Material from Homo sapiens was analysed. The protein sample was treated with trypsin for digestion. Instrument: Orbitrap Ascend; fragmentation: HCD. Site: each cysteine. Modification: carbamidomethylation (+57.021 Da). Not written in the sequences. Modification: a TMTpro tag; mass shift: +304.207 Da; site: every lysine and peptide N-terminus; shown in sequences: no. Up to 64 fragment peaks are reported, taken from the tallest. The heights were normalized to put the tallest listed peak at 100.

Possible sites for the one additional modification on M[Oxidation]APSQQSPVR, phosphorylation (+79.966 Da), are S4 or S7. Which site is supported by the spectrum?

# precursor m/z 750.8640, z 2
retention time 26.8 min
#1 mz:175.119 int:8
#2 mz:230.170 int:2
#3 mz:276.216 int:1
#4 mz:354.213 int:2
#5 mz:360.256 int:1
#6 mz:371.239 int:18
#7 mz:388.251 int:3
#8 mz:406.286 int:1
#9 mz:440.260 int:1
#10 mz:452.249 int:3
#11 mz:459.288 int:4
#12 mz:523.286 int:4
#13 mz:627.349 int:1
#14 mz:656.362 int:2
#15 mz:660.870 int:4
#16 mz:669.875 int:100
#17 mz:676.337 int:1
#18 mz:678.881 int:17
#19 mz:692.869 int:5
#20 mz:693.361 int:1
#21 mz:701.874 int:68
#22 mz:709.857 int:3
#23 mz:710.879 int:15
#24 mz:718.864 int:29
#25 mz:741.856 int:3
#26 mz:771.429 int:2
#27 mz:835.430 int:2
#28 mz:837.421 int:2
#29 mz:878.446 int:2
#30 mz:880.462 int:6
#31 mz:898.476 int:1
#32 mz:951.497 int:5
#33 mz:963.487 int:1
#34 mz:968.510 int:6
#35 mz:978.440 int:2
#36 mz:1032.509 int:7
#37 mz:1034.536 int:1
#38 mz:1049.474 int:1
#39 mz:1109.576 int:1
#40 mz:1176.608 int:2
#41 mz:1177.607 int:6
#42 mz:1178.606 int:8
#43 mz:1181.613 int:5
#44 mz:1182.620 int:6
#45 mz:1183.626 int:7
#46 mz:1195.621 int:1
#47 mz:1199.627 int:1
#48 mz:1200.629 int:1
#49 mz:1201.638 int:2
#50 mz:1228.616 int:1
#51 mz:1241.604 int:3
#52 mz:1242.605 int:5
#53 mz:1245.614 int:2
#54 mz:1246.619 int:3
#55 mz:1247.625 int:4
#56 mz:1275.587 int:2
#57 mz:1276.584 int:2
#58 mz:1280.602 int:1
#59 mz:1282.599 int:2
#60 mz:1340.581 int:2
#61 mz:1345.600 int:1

Localized to S7: M[Oxidation]APSQQS[Phospho]PVR. b5 at 835.430 and b6 at 963.487: consistent with S7, not with S4.

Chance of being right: 99%
Ion assignments: 175.119: y1 | 354.213: y3-17 | 371.239: y3 | 440.260: y4-98 | 452.249: b1 | 459.288: b2-64 | 523.286: b2 | 701.874: parent-98^2+ | 718.864: parent-64^2+ | 741.856: parent-18^2+ | 771.429: b5-64 | 835.430: b5 | 880.462: y8-98 | 951.497: y9-98 | 963.487: b6 | 978.440: y8 | 1032.509: b7-98 | 1049.474: y9